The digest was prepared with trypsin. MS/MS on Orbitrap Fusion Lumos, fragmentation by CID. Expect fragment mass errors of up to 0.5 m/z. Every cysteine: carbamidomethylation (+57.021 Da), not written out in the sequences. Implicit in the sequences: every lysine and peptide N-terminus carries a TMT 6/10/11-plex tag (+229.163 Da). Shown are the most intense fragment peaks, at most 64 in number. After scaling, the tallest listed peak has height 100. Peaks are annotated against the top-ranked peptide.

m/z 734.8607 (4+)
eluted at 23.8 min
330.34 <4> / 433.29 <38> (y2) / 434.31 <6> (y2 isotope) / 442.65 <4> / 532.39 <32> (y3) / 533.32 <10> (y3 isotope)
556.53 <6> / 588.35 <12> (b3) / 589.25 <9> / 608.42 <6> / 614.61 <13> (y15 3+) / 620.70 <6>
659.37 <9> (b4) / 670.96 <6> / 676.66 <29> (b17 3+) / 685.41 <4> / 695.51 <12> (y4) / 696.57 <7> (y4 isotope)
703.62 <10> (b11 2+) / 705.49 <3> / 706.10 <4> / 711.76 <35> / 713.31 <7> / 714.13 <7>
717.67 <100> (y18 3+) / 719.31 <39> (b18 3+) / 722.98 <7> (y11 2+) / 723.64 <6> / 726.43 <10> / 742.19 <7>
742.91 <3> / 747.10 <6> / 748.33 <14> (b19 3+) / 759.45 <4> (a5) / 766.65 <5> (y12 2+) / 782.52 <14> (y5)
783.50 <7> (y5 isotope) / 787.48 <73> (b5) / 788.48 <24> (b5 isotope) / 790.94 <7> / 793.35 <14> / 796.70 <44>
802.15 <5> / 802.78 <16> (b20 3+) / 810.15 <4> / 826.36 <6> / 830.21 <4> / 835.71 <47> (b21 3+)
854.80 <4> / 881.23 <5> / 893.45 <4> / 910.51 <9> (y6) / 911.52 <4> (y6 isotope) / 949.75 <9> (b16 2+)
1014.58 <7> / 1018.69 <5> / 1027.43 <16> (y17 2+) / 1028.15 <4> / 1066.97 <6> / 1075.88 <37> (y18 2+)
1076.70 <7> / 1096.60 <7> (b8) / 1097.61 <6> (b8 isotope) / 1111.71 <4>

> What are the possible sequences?
1. ETQAQPPDGDHSPGNHEQSYVGK: 0.99

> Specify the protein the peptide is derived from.
Peroxisomal membrane protein PEX16 (PEX16, Q9Y5Y5), residues 147 to 169.

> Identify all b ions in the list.
b3, b4, b5, b8, b11, b16, b17, b18, b19, b20 and b21.